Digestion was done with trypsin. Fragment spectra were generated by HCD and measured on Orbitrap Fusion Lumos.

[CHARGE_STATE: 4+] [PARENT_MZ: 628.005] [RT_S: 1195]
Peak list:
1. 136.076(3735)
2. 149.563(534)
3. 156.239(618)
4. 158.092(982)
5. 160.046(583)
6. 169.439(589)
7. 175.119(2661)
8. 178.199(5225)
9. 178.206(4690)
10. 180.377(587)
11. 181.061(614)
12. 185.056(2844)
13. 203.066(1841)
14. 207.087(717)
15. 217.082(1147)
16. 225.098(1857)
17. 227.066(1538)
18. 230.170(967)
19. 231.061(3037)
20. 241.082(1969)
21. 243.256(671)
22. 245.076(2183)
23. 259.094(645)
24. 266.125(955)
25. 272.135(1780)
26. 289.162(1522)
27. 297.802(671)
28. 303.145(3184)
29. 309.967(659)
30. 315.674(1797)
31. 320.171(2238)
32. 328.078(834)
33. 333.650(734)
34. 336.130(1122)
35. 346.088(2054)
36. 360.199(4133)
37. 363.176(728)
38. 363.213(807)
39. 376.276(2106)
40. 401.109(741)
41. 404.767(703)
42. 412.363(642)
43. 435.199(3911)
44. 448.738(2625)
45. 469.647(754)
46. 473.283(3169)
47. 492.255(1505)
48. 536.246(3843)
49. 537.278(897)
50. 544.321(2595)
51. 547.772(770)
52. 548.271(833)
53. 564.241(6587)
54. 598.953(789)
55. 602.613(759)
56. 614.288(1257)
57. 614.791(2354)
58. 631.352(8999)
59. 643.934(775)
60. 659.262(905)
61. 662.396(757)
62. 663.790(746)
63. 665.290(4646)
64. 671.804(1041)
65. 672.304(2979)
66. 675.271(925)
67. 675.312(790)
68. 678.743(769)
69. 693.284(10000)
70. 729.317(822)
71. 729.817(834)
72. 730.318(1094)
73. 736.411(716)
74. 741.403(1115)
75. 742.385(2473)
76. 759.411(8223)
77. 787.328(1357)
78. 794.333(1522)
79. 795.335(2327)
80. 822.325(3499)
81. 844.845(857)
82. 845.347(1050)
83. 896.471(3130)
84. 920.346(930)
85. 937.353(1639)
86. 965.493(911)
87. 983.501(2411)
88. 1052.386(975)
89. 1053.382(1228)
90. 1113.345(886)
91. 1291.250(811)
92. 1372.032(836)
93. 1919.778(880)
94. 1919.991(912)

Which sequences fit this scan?
YRDEEEDDDDDESHQSALANR, 99%

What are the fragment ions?
| m/z | ion |
|---|---|
| 136.076 | Imm-Y |
| 158.092 | y1-NH3 |
| 175.119 | y1 |
| 203.066 | internal-DD-CO |
| 207.087 | internal-SH-H2O |
| 217.082 | internal-ES |
| 225.098 | internal-SH |
| 227.066 | internal-DE-H2O |
| 231.061 | internal-DD |
| 241.082 | internal-EE-H2O |
| 245.076 | internal-DE |
| 259.094 | internal-EE |
| 266.125 | internal-HQ |
| 272.135 | y2-NH3 |
| 289.162 | y2 |
| 303.145 | b2-NH3 |
| 320.171 | b2 |
| 346.088 | internal-DDD |
| 360.199 | y3 |
| 435.199 | b3 |
| 448.738 | y8++ |
| 473.283 | y4 |
| 492.255 | y9++ |
| 536.246 | a4 |
| 544.321 | y5 |
| 547.772 | y10-H2O++ |
| 548.271 | y10-H2O++ isotope |
| 564.241 | b4 |
| 614.288 | y11++ |
| 631.352 | y6 |
| 665.290 | a5 |
| 671.804 | y12++ |
| 675.271 | b5-H2O |
| 693.284 | b5 |
| 729.317 | y13++ |
| 729.817 | y13++ isotope |
| 730.318 | y13++ 2nd isotope |
| 741.403 | y7-H2O |
| 742.385 | y7-NH3 |
| 759.411 | y7 |
| 794.333 | a6 |
| 822.325 | b6 |
| 896.471 | y8 |
| 937.353 | b7 |
| 965.493 | y9-H2O |
| 983.501 | y9 |
| 1052.386 | b8 |
| 1053.382 | b8 isotope |

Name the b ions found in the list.
b2, b3, b4, b5, b6, b7 and b8.